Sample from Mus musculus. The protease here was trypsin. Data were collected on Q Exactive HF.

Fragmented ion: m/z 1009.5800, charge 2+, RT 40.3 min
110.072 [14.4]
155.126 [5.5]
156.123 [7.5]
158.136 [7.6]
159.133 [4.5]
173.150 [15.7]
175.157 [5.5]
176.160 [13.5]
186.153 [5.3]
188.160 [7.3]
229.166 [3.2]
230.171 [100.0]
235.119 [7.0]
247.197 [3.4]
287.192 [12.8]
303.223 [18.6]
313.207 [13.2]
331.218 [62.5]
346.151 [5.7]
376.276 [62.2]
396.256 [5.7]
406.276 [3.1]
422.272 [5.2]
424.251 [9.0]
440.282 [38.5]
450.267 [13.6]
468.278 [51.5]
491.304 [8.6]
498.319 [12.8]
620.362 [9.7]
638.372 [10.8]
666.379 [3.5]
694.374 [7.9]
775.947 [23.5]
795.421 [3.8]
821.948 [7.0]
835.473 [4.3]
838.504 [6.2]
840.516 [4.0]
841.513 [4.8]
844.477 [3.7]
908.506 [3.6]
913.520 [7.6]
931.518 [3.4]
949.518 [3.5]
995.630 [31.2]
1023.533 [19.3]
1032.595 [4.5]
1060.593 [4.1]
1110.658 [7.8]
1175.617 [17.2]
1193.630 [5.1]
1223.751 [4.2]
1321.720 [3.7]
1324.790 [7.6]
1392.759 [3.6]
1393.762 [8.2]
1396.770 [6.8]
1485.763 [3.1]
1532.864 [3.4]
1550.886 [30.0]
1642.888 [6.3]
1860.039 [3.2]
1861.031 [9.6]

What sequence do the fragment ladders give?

The 2+ precursor at m/z 1009.5800 corresponds to a neutral mass of 2017.145 Da.

From a start of water plus a proton (19.018), the y ions read from the C-terminal end:
y1 376.276: +357.258 = K(+229.16)
y2 491.304: +115.028 = D
y3 638.372: +147.068 = F
y4 995.630: +357.258 = K(+229.16)
y5 1110.658: +115.028 = D
y6 1223.751: +113.093 = L/I
y7 1324.790: +101.039 = T
y9 1550.886: +226.096 = possibly E + P (order not shown)
Taking the last y ion from MH+ leaves 467.27 = possibly H + T, after taking off the terminal +229.16 (order not shown)

b series, read from the N-terminus, starting from a proton (1.007):
b1 331.218: +330.211 = T with the terminal +229.16
b2 468.278: +137.060 = H
b4 694.374: +226.096 = possibly E + P (order not shown)
b5 795.421: +101.047 = T
b6 908.506: +113.085 = L/I
b7 1023.533: +115.027 = D
b? 1642.888: +619.355 = unidentified residues
Mass difference, last b ion to MH+ minus H2O: 357.25 = K(+229.16)

That gives [TMT6plex]-TH[226.096 Da]TLDK[TMT6plex]FDK[TMT6plex]; these steps do not settle the rest. Any L could be I.

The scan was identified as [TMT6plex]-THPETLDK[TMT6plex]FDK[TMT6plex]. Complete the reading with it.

The gap of 226.096 is PE, calculated 226.095.
Calculated mass 2017.145 Da; observed 2017.145 Da.

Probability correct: 99%
Peaks accounted for: whole tag at 230.171 | b1 at 331.218 | y1 at 376.276 | b2 at 468.278 | a2 at 440.282 | y4 at 995.630 | y9 at 1550.886 | y9^2 at 775.947 | b7 at 1023.533 | a1 at 303.223 | Imm-H at 110.072 | b2-H2O at 450.267 | y3 at 638.372 | y3-H2O at 620.362 | y2 at 491.304 | b4 at 694.374 | y5 at 1110.658 | y7 at 1324.790 | internal PETLDK[TMT6plex] at 913.520 | internal HP at 235.119 | b10^2 at 821.948 | b10 at 1642.888 | y10-H2O^2 at 835.473 | y6 at 1223.751 | b5 at 795.421 | y10^2 at 844.477 | b6 at 908.506 | a4 at 666.379 | y9-H2O at 1532.864